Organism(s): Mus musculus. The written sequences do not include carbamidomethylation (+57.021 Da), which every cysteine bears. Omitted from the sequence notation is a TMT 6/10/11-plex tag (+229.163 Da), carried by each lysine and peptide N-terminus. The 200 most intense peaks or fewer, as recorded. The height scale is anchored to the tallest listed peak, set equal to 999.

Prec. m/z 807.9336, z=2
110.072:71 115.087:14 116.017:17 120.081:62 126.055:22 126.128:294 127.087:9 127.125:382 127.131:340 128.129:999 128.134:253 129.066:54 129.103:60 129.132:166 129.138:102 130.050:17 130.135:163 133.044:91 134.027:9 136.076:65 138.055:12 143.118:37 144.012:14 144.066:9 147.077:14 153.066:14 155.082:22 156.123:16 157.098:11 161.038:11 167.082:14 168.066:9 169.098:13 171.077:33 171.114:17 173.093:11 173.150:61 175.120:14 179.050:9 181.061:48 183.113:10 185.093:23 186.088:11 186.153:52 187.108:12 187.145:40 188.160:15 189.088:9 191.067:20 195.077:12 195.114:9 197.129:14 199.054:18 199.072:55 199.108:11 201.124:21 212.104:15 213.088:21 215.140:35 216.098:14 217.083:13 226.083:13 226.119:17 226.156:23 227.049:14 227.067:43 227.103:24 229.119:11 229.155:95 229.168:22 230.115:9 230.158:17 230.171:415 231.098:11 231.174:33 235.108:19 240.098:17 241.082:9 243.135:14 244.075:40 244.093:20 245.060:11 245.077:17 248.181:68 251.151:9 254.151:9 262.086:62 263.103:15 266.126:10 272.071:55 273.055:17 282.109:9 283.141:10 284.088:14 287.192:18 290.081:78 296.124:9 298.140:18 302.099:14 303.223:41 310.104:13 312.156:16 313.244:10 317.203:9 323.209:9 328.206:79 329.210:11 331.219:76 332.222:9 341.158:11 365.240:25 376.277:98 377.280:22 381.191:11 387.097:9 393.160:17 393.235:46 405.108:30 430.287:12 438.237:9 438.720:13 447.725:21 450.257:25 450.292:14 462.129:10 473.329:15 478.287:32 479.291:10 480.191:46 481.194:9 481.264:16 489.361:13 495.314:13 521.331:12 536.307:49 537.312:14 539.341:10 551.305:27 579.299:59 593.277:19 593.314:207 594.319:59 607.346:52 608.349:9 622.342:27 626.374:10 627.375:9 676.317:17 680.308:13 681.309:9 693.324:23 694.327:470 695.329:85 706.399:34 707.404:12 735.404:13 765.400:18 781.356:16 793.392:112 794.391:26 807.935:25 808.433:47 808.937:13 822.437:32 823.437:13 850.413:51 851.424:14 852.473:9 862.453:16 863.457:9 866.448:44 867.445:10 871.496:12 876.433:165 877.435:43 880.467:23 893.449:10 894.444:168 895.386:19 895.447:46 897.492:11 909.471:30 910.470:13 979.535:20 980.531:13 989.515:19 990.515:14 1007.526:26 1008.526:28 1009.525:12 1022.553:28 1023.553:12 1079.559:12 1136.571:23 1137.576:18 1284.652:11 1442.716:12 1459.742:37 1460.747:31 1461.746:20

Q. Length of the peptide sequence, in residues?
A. It has 10 residues.

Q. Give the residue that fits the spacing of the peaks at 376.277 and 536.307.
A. That is a gap of 160.030, so it matches cysteine (C) with carbamidomethylation (residue mass 160.031).

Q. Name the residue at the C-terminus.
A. Lysine, written K.

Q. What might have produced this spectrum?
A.
* TFN[+0.9840]LSSQACK, probability 99%

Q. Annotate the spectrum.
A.
  120.081 Imm-F
  126.128 tag reporter
  127.125 tag reporter
  127.131 tag reporter
  128.129 tag reporter
  128.134 tag reporter
  129.132 tag reporter
  129.138 tag reporter
  130.135 tag reporter
  133.044 Imm-C(cam)
  230.171 intact tag
  231.174 intact tag M+1
  303.223 a1
  331.219 b1
  332.222 b1 M+1
  376.277 y1
  377.280 y1 M+1
  450.292 a2
  478.287 b2
  479.291 b2 M+1
  536.307 y2
  537.312 y2 M+1
  593.314 b3
  594.319 b3 M+1
  607.346 y3
  608.349 y3 M+1
  706.399 b4
  707.404 b4 M+1
  735.404 y4
  807.935 parent++
  808.433 parent++ M+1
  808.937 parent++ M+2
  822.437 y5
  823.437 y5 M+1
  852.473 a6
  862.453 b6-H2O
  863.457 b6-H2O M+1
  880.467 b6
  909.471 y6
  910.470 y6 M+1
  980.531 a7
  1008.526 b7
  1009.525 b7 M+1
  1022.553 y7
  1023.553 y7 M+1
  1079.559 b8
  1284.652 y9

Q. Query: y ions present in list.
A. y1, y2, y3, y4, y5, y6, y7 and y9.

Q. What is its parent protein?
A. Signaling lymphocytic activation molecule (Slamf1, Q9QUM4), residues 224 to 233.

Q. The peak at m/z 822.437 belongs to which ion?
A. The signal at m/z 822.437 is annotated y5: the last 5 residues (SQACK), charge 1+.

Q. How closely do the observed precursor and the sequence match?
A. Computed m/z 807.9317, giving +2.3 ppm error.